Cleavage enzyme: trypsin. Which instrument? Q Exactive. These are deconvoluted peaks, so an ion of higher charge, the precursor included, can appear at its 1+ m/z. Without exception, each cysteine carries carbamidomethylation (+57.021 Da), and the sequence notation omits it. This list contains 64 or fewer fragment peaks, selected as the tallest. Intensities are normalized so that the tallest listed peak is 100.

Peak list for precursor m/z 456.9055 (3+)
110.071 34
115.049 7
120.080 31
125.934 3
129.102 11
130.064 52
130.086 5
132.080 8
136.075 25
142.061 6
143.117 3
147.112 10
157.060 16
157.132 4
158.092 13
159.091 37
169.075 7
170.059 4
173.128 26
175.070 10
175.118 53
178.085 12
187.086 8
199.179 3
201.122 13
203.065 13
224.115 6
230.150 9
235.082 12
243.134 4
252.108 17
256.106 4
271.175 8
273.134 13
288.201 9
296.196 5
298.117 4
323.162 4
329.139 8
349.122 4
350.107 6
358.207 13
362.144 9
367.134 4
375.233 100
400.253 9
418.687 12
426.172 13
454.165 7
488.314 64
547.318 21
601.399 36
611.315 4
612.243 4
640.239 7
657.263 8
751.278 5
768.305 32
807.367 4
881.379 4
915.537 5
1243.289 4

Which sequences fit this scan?
#1 SDNHWQLISLR (99%)

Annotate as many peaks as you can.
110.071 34 immonium H
115.049 7 ?
120.080 31 ?
125.934 3 ?
129.102 11 ?
130.064 52 ?
130.086 5 ?
132.080 8 ?
136.075 25 ?
142.061 6 ?
143.117 3 ?
147.112 10 ?
157.060 16 ?
157.132 4 ?
158.092 13 y1-NH3
159.091 37 immonium W
169.075 7 ?
170.059 4 ?
173.128 26 internal IS-CO
175.070 10 a2
175.118 53 y1
178.085 12 ?
187.086 8 ?
199.179 3 ?
201.122 13 internal IS
203.065 13 b2
224.115 6 internal NH-CO
230.150 9 ?
235.082 12 ?
243.134 4 ?
252.108 17 internal NH
256.106 4 ?
271.175 8 y2-NH3
273.134 13 ?
288.201 9 y2
296.196 5 ?
298.117 4 ?
323.162 4 ?
329.139 8 ?
349.122 4 ?
350.107 6 ?
358.207 13 y3-NH3
362.144 9 ?
367.134 4 internal DNH
375.233 100 y3
400.253 9 ?
418.687 12 ?
426.172 13 a4
454.165 7 b4
488.314 64 y4
547.318 21 ?
601.399 36 y5
611.315 4 ?
612.243 4 ?
640.239 7 b5
657.263 8 ?
751.278 5 b6-NH3
768.305 32 b6
807.367 4 ?
881.379 4 b7
915.537 5 y7
1243.289 4 ?